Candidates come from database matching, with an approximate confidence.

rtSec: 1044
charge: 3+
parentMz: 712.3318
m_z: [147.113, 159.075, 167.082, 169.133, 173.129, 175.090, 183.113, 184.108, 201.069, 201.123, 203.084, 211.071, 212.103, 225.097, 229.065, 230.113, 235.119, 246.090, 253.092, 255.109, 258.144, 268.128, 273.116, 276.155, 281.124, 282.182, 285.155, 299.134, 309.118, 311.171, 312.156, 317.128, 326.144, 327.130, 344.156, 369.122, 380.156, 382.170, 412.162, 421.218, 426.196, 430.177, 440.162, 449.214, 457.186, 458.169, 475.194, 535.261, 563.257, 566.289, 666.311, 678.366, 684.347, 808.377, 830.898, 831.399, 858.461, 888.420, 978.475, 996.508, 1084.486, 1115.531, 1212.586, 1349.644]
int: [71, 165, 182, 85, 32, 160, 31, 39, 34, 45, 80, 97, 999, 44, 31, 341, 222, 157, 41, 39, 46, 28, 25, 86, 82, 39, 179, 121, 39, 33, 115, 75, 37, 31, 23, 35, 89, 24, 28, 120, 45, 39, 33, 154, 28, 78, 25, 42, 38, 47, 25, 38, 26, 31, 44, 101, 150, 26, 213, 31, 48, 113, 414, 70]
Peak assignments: 147.11 [y1], 678.37 [y6], 978.48 [y10], 1115.53 [y11], 1212.59 [y12], 1349.64 [y13], 830.90 [y16 2+], 159.08 [b2], 230.11 [b3], 475.19 [b5], 212.10 [b3-H2O], 457.19 [b5-H2O], 458.17 [b5-NH3], 175.09 [AM-CO internal], 203.08 [AM internal], 225.10 [DH-CO internal], 235.12 [HP internal], 246.09 [MN internal], 253.09 [DH internal], 311.17 [NPV internal], 312.16 [PVD internal], 317.13 [AMN internal], 426.20 [NPVD internal], 449.21 [PVDH internal]
Interpretation: GTAMNPVDHPHGGGEGRNFGK
Reliability: 0.95
PTMs: none; Molecular formula: C89H135N31O29S; Error: -1.3 ppm; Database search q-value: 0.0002; Protein match: Large ribosomal subunit protein uL2 (rplB, P60424); Position in protein: 222-242; Observed mass: 2133.974 Da

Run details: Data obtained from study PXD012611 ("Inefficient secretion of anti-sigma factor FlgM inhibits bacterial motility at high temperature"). The sample was prepared from Escherichia coli. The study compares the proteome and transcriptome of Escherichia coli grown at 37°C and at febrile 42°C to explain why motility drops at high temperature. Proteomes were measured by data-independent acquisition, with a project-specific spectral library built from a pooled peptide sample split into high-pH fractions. SLS lysis with heat and sonication, reduction, alkylation, trypsin digestion, C18 cleanup; pooled peptides split into 6 high-pH fractions for library; nanoLC C18 on Q Exactive Plus, DDA top10 for library, DIA 19 windows for samples. Proteins were subjected to digestion with trypsin.